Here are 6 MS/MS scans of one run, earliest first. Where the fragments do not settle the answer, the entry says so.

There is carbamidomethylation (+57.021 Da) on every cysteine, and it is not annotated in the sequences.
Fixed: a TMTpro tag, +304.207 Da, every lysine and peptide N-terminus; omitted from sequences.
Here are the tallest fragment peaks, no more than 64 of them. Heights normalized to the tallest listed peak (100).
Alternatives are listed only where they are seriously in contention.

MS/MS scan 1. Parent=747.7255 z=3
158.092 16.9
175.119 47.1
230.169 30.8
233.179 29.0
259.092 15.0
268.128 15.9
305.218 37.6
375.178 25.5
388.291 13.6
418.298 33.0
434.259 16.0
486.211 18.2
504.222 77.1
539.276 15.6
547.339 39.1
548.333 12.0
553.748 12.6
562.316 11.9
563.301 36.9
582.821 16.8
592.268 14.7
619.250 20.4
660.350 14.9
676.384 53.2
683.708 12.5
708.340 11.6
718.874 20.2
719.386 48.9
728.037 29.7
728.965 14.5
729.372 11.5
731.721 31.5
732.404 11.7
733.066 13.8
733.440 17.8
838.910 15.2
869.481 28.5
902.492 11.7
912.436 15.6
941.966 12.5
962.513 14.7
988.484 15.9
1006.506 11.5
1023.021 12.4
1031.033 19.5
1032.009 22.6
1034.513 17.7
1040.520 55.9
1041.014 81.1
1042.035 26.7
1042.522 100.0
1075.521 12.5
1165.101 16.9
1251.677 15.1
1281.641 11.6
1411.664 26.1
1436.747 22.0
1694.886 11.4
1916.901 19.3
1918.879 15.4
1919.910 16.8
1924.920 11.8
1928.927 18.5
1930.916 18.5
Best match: LEEEGQSLKDE(-18.01)M(+15.99)AR
Confidence: 75%
Neutral mass: 2240.155 Da
Ion assignments: y4 (504.222), b3 (676.384), y1 (175.119), b2 (547.339), b1 (418.298), b10++ (869.481), y3-H2O (375.178), y10 (1436.747), y5 (619.250), y10++ (718.874), y4-H2O (486.211), y6-NH3 (1034.513), y1-NH3 (158.092), y7++ (582.821), y13++ (912.436), y12-H2O++ (838.910), y8 (1251.677)

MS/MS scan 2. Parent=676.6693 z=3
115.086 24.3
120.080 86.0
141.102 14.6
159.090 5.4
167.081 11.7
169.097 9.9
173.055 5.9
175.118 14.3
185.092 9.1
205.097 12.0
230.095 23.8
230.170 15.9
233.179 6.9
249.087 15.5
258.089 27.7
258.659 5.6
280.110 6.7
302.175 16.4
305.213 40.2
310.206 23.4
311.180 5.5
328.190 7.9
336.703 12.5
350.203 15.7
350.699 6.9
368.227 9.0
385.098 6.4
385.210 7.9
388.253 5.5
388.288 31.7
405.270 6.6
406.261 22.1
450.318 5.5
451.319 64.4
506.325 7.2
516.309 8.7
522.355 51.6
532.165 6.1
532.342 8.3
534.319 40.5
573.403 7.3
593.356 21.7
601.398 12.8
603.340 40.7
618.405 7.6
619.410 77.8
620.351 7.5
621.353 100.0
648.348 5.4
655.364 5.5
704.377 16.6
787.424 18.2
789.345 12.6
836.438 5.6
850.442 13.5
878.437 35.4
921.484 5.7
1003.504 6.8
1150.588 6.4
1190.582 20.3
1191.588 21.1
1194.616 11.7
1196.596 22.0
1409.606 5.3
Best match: TQSPCFGD(-18.01)DDPAK
Confidence: 30%
Not ruled out: TQSPCFGDD(-18.01)DPAK (30%); TQSPCFGDDD(-18.01)PAK (30%)
The site of the modification is ambiguous.
Neutral mass: 2026.986 Da
Ion assignments under the best match: b3 (621.353), imm(F) (120.080), y3 (619.410), y1 (451.319), y2 (522.355), b3-H2O (603.340), b2 (534.319), intact tag (305.213), b5 (878.437), internal-PC (258.089), internal-PC-CO (230.095), y3++ (310.206), b1 (406.261), a3 (593.356), internal-PA-CO (141.102), a5 (850.442), y3-H2O (601.398), internal-FG (205.097), internal-SP-H2O (167.081), internal-PA (169.097), internal-SP (185.092), b2-H2O (516.309), a2 (506.325), y7 (1003.504), internal-GD(-18.01)DD (385.098), y8 (1150.588), b10 (1409.606)

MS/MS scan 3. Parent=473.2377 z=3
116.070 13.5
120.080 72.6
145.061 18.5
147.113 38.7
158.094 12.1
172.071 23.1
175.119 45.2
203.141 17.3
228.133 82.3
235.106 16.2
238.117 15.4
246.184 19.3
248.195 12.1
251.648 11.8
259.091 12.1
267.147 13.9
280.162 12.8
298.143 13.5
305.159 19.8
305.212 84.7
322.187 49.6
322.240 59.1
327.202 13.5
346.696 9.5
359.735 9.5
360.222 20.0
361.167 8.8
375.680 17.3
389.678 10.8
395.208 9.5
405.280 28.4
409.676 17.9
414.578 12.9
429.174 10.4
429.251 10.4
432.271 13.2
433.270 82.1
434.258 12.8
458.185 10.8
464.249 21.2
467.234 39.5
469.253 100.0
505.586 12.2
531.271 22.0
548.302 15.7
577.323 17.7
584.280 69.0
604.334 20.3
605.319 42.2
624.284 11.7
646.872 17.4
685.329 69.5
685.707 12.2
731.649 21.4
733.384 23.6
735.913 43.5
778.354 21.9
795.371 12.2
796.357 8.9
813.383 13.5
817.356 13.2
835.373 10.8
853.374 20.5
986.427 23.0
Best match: QN(+0.98)GQTDFFR
Confidence: 90%
Not ruled out: Q(+0.98)NGQTDFFR (10%)
The site of the modification is ambiguous.
Chemical formula: C56[13C]7H93N15[15N]2O20
Neutral mass: 1416.691 Da
Ion assignments under the best match: y3 (469.253), intact tag (305.212), b1 (433.270), imm(F) (120.080), y5 (685.329), y4 (584.280), y2 (322.187), y1 (175.119), b3 (605.319), parent-H2O+++ (467.234), a1 (405.280), b4 (733.384), b2-NH3 (531.271), y7-NH3 (853.374), y2-NH3 (305.159), a3 (577.323), b2 (548.302), y6 (813.383), y6-H2O (795.371), y1-NH3 (158.094), y6-NH3 (796.357)

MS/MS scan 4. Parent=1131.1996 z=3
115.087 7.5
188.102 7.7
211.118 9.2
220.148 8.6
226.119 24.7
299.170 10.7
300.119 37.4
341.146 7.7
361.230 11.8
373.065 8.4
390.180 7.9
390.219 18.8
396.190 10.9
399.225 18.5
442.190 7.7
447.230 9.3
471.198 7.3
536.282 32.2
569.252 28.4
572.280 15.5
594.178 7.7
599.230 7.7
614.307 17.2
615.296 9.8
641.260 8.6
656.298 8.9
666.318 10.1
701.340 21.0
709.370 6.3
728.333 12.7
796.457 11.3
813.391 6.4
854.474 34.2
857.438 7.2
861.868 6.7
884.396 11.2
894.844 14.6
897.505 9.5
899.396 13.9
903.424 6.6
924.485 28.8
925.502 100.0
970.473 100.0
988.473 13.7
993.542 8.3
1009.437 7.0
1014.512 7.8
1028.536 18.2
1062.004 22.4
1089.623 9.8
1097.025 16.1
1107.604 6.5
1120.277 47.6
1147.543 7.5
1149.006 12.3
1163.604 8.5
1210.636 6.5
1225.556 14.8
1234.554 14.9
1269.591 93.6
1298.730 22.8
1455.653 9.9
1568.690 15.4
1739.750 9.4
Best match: GPP(+15.99)GPAGAP(+15.99)GPQGFQGNP(+15.99)GEP(+15.99)GEP(+15.99)GVSGPMGPR
Confidence: 35%
Neutral mass: 3390.577 Da
Ion assignments: b8 (925.502), y10 (970.473), y13 (1269.591), internal-P(+15.99)GE (300.119), b7 (854.474), internal-P(+15.99)GEP(+15.99)GV (569.252), internal-PQ (226.119), y7 (701.340), y6 (614.307), y16 (1568.690), y25-NH3++ (1225.556), y15++ (728.333), y23++ (1149.006), internal-P(+15.99)GPQ (396.190), y15 (1455.653), a8 (897.505), y18 (1739.750), internal-GFQG (390.180), internal-P(+15.99)GEP(+15.99)GE (599.230), y9 (857.438), y18-NH3++ (861.868)

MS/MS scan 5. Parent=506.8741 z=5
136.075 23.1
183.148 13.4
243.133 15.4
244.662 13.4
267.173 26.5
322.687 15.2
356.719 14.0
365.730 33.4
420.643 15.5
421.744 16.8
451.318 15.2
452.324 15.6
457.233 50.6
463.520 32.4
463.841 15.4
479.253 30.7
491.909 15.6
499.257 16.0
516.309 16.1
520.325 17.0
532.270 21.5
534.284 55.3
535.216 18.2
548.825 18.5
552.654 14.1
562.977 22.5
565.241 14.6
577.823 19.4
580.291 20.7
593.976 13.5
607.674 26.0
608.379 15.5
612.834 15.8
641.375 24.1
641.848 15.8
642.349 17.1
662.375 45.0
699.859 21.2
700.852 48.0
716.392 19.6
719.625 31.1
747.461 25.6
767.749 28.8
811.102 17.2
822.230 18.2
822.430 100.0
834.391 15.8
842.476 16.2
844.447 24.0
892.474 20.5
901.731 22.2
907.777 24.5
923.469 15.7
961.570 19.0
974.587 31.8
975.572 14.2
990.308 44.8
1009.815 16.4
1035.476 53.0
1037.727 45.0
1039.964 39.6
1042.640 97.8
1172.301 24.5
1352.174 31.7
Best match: AGTQIENIDEDFRDGLK with an M+1 precursor
Confidence: 85%
Chemical formula: C97[13C]14H179N25[15N]4O37
Neutral mass: 2529.334 Da (M+1 peak)
Ion assignments: b4 (662.375), y9++ (699.859), y7++ (577.823), y8++ (642.349), b3-H2O (516.309), y1 (451.318)

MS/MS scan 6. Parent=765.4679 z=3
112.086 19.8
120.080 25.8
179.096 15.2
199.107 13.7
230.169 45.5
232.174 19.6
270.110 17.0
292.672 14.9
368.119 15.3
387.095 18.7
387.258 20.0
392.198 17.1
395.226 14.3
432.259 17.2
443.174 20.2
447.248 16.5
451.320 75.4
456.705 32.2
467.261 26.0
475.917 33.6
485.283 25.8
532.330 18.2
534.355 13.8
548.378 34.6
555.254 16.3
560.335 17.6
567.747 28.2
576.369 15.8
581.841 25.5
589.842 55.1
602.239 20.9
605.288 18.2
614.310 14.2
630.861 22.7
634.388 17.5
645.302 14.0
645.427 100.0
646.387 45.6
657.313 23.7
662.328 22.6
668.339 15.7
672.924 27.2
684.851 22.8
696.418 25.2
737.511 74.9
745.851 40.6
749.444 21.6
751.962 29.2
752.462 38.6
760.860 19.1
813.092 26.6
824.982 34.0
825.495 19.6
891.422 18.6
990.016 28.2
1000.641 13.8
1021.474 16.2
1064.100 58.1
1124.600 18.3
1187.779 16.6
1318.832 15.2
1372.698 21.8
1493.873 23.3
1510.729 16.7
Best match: KPPCSLPLFPPK with an M+1 precursor
Confidence: 99%
Chemical formula: C90[13C]21H180N18[15N]6O24S
Neutral mass: 2293.382 Da (M+1 peak)
Ion assignments: y3 (645.427), y1 (451.320), b1 (737.511), b5++ (589.842), b6++ (646.387), y2 (548.378), b9++ (824.982), imm(F) (120.080), internal-PCSLPL (668.339)

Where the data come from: Biological source: Homo sapiens. Sample conditions: run type: fraction series; material: spinal cord tissue; extract: high-pH reversed-phase peptide fraction; fraction: 55. The enzyme used for digestion was trypsin. MS2 spectra: HCD, acquired on Orbitrap Astral.